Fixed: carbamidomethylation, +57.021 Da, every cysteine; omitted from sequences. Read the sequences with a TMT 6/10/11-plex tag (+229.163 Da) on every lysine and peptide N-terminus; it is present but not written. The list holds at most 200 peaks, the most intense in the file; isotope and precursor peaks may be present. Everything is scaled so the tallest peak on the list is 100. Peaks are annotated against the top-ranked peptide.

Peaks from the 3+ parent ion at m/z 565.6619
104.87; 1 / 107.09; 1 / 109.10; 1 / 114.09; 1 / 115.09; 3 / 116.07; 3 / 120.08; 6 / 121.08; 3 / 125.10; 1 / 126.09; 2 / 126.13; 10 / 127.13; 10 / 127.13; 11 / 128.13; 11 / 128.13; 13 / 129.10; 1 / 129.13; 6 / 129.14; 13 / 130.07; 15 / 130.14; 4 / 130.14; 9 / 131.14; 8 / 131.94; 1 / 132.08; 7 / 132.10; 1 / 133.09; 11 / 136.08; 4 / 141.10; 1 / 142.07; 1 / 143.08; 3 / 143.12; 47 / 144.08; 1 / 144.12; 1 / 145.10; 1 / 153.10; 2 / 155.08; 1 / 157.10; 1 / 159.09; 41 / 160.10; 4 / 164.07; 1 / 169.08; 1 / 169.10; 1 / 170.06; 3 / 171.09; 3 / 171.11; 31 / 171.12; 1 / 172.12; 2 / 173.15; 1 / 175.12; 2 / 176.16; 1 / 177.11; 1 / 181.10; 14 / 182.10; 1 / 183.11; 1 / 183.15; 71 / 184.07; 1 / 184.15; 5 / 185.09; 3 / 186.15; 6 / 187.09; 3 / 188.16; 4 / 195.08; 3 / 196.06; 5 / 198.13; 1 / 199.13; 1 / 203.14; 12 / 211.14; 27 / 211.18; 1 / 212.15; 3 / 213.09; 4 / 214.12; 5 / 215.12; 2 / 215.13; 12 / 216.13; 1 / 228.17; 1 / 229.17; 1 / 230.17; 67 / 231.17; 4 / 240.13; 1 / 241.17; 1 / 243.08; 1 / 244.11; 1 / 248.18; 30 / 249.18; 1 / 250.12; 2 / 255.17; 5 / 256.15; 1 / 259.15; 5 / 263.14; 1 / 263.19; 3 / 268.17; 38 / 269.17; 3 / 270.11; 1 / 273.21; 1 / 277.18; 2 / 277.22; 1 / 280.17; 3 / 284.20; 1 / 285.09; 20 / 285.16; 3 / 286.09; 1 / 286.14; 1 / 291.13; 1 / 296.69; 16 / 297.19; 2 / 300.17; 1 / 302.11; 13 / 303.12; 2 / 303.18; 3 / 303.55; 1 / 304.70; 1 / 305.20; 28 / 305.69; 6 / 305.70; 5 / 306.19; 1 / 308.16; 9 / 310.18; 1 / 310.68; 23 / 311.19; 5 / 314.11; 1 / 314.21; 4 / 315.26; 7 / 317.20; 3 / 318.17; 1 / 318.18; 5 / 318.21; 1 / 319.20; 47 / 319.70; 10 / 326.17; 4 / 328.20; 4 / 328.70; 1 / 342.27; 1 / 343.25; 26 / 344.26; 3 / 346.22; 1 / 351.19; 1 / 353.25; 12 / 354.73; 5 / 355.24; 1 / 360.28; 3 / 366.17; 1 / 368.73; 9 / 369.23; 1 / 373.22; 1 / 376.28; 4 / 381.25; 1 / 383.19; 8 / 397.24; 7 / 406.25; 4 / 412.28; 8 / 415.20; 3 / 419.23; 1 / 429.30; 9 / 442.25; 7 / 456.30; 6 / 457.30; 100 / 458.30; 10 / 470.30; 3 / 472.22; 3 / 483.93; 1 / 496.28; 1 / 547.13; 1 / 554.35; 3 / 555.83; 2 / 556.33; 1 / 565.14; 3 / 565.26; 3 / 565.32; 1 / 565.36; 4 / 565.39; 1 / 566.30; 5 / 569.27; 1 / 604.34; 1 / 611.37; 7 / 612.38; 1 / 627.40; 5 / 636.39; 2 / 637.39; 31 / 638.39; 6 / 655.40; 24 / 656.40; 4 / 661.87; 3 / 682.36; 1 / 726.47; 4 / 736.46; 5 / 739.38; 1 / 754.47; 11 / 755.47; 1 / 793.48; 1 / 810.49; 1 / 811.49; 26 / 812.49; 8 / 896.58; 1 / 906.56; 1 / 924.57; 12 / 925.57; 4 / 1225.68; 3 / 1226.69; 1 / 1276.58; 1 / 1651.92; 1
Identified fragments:
tag reporter: 126.13
tag reporter: 127.13
tag reporter: 127.13
tag reporter: 128.13
tag reporter: 128.13
tag reporter: 129.13
tag reporter: 129.14
tag reporter: 130.14
tag reporter: 130.14
tag reporter: 131.14
Imm-W: 159.09
Imm-W iso1: 160.10
y2: 203.14
whole tag: 230.17
whole tag iso1: 231.17
internal PLG: 268.17
internal PLG iso1: 269.17
internal LGI: 284.20
a1: 315.26
internal DPL: 326.17
b1: 343.25
b1 iso1: 344.26
y4-H2O: 355.24
internal PLGI: 381.25
internal DPLG: 383.19
internal LWD: 415.20
a2: 429.30
b2: 457.30
b2 iso1: 458.30
y5: 470.30
internal GLWD: 472.22
b3: 554.35
a4: 627.40
b4-H2O: 637.39
b4-H2O iso1: 638.39
b4: 655.40
b4 iso1: 656.40
a5: 726.47
b5-H2O: 736.46
b5: 754.47
b5 iso1: 755.47
b6-H2O: 793.48
b6: 811.49
b6 iso1: 812.49
a7: 896.58
b7-H2O: 906.56
b7: 924.57
b7 iso1: 925.57
b9: 1225.68
b9 iso1: 1226.69
Possible peptides:
1. LNPTVGLWDPLGIA (confidence 0.99)
Theoretical neutral mass: 1693.9606 Da; Explained intensity: 45%; Backbone bonds with an ion: 9 of 13; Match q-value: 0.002; Protein's organism: Emiliania huxleyi; Observed mass: 1693.964 Da

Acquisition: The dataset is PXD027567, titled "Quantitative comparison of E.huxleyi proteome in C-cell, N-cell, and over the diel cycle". Sampled organism(s): Emiliania huxleyi. Proteolysis: trypsin. Fragmentation: HCD; instrument: Q Exactive HF.